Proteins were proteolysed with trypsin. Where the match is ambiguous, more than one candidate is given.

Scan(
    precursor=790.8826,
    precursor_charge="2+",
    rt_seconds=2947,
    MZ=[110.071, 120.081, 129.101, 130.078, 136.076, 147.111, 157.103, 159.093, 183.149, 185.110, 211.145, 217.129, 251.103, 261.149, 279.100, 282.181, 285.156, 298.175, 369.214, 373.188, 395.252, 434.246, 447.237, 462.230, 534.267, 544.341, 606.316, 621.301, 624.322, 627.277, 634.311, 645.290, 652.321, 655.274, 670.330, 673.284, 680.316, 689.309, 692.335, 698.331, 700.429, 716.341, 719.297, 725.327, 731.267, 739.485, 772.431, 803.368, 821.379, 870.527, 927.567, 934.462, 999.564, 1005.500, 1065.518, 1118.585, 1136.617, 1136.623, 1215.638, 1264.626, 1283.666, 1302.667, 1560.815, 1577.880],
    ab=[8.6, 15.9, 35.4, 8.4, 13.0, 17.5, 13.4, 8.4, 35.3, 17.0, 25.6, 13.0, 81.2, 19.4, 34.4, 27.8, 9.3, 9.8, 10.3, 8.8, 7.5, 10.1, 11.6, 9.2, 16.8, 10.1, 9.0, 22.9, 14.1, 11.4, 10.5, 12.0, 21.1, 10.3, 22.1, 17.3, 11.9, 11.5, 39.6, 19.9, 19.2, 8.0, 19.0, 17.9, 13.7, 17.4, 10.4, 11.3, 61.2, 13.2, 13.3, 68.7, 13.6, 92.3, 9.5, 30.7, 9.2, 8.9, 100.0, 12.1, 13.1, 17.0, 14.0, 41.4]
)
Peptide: DYSPLALEASSWNK
How sure: high, 99%
Formula: C71H105N17O24
Theoretical neutral mass: 1579.7518 Da
Error: -0.8 ppm
Intensity explained: 57%
Precursor neutral mass: 1579.751 Da
Residues the ladder does not order: D1-Y2, W12-N13
Identified fragments: 1215.638 -> y11; 1005.500 -> y9; 251.103 -> a2; 934.462 -> y8; 821.379 -> y7; 692.335 -> y6; 129.101 -> y1-H2O; 183.149 -> int(PL-CO); 279.100 -> b2; 1118.585 -> y10; 282.181 -> int(PLA); 211.145 -> int(PL); 621.301 -> y5; 147.111 -> y1; 1302.667 -> y12; 534.267 -> y4; 136.076 -> imm(Y); 447.237 -> y3; 803.368 -> y7-H2O; 369.214 -> int(SPLA); 298.175 -> int(SPL); 159.093 -> imm(W)